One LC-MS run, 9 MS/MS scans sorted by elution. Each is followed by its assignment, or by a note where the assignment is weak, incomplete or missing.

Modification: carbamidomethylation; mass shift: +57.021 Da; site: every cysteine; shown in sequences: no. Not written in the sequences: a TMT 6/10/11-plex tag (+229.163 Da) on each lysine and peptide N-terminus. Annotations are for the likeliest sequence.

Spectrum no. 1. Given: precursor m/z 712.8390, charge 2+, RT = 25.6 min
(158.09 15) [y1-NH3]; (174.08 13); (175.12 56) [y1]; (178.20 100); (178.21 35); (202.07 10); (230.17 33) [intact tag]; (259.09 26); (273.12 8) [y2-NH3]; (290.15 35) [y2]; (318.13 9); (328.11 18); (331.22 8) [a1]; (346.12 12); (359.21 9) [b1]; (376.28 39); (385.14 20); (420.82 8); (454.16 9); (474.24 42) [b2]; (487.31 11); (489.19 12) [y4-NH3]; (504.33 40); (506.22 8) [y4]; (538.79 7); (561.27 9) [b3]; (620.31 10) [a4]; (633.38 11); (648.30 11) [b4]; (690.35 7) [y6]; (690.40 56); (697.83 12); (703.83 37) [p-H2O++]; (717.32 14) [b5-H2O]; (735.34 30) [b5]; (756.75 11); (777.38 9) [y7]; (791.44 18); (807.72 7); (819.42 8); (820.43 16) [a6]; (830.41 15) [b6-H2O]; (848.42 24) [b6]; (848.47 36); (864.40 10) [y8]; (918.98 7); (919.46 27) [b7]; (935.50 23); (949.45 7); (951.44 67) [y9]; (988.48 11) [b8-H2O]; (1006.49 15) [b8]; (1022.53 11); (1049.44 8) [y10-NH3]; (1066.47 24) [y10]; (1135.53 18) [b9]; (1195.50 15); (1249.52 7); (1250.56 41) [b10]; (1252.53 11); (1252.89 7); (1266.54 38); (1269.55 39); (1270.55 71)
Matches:
1) EDSSSLASEDR (99%)

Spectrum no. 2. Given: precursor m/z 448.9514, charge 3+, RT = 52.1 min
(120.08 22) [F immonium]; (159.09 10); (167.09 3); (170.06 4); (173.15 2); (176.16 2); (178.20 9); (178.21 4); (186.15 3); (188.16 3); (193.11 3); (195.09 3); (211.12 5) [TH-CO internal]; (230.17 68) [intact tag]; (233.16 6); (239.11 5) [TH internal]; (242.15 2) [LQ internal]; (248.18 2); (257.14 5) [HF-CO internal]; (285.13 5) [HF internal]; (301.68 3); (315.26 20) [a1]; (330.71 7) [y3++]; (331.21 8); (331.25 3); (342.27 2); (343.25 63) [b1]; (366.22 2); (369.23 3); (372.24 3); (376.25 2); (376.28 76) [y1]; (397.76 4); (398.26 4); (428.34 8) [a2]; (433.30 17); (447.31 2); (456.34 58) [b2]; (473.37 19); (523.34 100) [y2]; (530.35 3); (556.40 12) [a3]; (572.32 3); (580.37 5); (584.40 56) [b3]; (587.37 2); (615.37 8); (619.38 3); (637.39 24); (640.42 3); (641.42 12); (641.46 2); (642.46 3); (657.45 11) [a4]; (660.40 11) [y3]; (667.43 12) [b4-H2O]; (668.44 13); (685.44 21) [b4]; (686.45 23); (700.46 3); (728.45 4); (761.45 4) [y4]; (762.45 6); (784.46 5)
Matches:
1) LLQTHFK (99%)

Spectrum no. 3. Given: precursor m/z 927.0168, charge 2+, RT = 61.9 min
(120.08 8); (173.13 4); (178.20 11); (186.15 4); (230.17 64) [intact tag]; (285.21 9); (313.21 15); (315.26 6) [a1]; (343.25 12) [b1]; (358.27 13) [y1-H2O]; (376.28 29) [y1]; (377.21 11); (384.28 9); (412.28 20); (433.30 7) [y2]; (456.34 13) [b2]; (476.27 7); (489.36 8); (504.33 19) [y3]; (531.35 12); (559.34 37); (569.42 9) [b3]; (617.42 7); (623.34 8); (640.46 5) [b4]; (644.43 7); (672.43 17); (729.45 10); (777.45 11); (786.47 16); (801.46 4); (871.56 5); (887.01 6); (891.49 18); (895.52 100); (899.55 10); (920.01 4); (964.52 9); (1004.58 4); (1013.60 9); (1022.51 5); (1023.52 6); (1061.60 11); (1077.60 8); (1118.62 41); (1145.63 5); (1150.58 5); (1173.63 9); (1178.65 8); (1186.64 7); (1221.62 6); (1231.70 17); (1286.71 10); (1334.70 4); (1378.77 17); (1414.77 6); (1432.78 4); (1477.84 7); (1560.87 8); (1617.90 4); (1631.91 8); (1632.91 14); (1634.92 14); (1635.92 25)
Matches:
1) LLLATM[Oxidation]ESMNAGK (65%)
2) LLLATMESM[Oxidation]NAGK (20%)

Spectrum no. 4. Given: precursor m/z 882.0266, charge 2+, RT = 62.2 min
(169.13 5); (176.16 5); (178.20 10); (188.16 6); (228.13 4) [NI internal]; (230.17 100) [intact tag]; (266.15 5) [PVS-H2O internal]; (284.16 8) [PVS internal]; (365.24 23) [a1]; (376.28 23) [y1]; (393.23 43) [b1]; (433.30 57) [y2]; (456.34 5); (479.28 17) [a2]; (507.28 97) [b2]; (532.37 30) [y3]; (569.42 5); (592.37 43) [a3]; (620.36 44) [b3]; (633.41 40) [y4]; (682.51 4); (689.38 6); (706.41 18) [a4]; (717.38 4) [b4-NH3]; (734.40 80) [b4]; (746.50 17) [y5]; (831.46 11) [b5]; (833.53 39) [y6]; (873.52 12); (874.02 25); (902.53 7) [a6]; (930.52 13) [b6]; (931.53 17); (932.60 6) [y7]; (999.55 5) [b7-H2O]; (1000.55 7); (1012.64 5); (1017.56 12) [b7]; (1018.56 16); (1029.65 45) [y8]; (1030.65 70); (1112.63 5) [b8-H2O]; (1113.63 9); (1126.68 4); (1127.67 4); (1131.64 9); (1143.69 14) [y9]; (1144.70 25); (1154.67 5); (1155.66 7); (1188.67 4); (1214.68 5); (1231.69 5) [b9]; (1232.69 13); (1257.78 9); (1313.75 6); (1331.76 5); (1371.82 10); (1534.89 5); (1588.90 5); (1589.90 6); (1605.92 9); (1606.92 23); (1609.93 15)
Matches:
1) YNINPVSLTVGK (99%)

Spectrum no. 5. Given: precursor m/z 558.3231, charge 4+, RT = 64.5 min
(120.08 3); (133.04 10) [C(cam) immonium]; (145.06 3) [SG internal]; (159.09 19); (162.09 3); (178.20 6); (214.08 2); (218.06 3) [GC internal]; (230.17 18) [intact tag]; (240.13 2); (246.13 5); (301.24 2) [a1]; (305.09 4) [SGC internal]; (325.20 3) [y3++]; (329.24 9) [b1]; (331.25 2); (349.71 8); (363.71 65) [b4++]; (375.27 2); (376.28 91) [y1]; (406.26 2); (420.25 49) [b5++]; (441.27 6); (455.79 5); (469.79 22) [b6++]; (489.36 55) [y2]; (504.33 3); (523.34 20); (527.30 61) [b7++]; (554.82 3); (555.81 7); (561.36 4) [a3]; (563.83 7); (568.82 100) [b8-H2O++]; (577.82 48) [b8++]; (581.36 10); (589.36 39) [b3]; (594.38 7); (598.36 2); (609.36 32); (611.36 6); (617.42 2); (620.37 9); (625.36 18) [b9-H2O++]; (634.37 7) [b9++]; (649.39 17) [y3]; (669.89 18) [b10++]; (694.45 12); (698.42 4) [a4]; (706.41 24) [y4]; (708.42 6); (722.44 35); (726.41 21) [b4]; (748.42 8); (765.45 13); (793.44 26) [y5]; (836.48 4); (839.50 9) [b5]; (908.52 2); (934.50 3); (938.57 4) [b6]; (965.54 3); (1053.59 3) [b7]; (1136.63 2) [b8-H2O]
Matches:
1) VPYHLVDTIAVSGCLK (99%)

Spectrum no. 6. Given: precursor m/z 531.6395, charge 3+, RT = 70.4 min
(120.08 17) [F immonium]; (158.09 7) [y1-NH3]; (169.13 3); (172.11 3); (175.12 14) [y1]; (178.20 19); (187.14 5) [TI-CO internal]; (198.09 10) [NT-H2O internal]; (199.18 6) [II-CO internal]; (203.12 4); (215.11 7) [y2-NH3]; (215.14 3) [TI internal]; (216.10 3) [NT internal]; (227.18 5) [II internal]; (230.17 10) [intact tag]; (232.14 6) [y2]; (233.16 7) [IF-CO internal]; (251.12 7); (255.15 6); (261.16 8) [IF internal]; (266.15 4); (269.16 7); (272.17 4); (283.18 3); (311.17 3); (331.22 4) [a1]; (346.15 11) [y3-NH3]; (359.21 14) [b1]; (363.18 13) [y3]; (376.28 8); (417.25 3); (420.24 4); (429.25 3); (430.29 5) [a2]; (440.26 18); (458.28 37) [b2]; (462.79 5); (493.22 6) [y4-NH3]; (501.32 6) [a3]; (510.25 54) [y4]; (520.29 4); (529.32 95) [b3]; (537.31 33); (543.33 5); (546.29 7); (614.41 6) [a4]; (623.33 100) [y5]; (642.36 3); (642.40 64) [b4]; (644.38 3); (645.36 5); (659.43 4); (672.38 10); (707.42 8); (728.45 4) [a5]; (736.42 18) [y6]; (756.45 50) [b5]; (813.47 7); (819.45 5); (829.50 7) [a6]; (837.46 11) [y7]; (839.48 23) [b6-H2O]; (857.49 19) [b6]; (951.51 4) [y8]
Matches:
1) EVALNTIIFMGR (99%)

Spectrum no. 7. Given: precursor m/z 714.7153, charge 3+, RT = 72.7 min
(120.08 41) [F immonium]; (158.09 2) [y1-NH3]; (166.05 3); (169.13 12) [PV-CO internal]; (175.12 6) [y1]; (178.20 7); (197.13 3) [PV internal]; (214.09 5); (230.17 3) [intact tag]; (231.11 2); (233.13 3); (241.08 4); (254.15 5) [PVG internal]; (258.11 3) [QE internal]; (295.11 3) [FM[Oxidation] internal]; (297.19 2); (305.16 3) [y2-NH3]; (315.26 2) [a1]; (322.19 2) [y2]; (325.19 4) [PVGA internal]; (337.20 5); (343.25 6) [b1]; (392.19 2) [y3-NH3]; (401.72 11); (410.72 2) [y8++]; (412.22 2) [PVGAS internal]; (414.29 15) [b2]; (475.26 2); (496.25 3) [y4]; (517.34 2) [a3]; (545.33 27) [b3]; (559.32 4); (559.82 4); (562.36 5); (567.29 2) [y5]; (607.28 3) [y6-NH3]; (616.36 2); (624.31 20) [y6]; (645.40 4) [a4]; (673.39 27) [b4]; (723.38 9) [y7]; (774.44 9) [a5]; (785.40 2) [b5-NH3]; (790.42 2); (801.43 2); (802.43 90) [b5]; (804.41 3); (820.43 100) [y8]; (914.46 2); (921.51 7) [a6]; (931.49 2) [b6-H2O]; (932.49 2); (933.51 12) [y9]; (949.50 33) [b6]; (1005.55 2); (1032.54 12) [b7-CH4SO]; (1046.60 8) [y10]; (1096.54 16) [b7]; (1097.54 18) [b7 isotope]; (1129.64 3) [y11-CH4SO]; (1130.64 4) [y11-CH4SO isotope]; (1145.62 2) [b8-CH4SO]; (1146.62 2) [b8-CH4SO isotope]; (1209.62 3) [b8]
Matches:
1) LAMQEFM[Oxidation]ILPVGASSFR (99%)

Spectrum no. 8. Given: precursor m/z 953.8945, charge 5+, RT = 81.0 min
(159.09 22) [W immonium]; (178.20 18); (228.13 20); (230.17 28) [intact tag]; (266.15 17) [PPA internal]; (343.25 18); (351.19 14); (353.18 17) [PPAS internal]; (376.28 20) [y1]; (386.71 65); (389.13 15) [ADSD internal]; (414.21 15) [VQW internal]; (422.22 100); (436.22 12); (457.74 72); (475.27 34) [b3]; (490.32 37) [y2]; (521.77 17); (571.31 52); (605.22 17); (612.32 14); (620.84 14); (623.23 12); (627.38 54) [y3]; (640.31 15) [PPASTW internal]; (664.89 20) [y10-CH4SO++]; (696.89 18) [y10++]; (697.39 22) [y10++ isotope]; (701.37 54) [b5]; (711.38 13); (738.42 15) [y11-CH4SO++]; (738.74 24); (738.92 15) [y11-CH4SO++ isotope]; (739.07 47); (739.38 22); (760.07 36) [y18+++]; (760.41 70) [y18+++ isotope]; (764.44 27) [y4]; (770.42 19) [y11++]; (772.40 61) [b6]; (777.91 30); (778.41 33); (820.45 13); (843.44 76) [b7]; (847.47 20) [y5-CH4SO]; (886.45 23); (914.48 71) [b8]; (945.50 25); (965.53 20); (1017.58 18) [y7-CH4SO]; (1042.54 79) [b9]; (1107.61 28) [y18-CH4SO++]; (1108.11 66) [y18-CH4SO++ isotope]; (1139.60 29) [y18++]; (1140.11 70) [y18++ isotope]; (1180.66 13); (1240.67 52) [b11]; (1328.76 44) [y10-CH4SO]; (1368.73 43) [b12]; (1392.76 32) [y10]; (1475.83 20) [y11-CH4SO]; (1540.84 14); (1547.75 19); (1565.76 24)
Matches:
1) GSTPEAAAQVVQWVSFADSDIVPPASTWVFPTLGIM[Oxidation]HHNK (90%)

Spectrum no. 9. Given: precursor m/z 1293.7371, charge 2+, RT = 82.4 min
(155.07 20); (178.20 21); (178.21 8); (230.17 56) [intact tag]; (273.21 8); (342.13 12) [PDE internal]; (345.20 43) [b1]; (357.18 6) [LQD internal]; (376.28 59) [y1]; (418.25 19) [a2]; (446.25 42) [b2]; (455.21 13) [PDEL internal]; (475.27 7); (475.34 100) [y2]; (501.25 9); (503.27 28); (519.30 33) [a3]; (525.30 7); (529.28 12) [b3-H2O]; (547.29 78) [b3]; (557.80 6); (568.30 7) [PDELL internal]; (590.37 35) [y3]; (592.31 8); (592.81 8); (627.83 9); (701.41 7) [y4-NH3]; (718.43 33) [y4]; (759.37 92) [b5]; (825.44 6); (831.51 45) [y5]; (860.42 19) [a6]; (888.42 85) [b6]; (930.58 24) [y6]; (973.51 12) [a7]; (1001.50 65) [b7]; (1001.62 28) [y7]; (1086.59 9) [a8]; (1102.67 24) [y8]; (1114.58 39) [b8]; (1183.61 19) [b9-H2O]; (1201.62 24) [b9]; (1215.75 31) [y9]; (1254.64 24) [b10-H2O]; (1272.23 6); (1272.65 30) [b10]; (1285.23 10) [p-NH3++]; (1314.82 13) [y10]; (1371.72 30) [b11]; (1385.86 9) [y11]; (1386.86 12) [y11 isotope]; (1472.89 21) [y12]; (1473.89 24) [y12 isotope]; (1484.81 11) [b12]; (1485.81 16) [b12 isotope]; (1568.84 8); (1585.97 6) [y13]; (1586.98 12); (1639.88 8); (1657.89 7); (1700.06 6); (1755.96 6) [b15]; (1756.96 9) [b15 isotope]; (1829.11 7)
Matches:
1) DTTPDELLSAVLTAVLQDVK (99%)

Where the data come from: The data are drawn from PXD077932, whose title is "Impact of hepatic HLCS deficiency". Organism: Mus musculus. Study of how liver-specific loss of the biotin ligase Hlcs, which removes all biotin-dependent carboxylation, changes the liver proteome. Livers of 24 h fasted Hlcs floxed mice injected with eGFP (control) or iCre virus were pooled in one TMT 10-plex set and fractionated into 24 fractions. The sample: run type: fraction series; material: liver; genotype: Hlcs floxed; time: 24 h fasted; tmt mix: eGFP-injected control and iCre-injected Hlcs liver knockout; fraction: 12. enzyme=trypsin. MS2 spectra: HCD, acquired on Orbitrap Fusion Lumos.